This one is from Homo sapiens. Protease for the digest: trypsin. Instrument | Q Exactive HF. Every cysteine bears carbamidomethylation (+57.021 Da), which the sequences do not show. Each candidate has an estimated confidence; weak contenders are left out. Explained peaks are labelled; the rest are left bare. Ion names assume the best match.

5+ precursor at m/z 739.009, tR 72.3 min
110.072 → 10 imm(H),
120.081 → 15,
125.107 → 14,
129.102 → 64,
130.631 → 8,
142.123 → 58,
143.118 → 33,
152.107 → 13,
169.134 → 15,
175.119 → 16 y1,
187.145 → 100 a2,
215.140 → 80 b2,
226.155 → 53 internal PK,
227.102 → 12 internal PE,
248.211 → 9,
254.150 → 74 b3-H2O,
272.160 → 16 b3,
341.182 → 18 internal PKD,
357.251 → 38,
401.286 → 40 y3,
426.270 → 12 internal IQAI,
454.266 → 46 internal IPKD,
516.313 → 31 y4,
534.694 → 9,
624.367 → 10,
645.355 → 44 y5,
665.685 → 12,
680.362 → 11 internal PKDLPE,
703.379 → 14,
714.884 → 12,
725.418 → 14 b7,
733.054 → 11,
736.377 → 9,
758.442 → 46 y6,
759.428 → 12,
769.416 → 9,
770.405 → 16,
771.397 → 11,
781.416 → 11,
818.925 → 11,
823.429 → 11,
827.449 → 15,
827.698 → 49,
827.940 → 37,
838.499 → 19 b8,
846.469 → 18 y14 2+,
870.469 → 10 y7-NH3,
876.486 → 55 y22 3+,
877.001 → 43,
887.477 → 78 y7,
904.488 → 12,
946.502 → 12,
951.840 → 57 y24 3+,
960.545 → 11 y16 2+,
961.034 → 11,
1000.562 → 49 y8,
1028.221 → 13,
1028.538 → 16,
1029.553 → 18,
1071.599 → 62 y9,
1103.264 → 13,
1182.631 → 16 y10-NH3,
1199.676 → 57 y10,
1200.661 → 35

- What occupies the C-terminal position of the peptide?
  It is arginine (R).

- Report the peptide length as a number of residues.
  Residue count: 32.

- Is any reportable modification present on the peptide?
  No.

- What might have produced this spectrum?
  LTGIPKDLPETLNELHLDHNKIQAIELEDLLR
Certainty: 99%
Runners-up: none close